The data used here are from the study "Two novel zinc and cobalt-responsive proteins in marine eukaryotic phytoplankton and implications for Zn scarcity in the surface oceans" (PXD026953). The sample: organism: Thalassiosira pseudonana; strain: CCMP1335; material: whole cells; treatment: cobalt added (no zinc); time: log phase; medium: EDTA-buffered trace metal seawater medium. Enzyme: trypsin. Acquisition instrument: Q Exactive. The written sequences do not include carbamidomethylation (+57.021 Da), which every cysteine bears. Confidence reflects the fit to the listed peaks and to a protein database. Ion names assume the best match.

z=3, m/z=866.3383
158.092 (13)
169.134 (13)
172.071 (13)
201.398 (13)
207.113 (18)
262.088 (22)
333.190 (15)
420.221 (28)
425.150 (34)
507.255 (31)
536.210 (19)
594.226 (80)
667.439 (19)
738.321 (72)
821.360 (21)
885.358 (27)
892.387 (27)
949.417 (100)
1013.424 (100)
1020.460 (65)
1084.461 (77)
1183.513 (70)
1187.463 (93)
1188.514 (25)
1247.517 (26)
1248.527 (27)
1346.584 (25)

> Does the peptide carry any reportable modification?
Reportable modification: yes; oxidation on M1 and oxidation on M16.

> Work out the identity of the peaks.
158.09 y1-NH3, 172.07 GN internal, 262.09 b2, 333.19 y3, 420.22 y4, 425.15 b3, 507.26 y5, 738.32 y7, 821.36 y8-CH4SO, 885.36 y8, 949.42 y10-CH4SO, 1013.42 y10, 1020.46 y11-CH4SO, 1084.46 y11, 1187.46 b10, 1247.52 y12, 1248.53 y12 13C, 1346.58 y13-CH4SO

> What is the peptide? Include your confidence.
- M(ox)NYQDNYGNAYYAGAM(ox)CASSGTR	99%

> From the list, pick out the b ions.
b2, b3 and b10.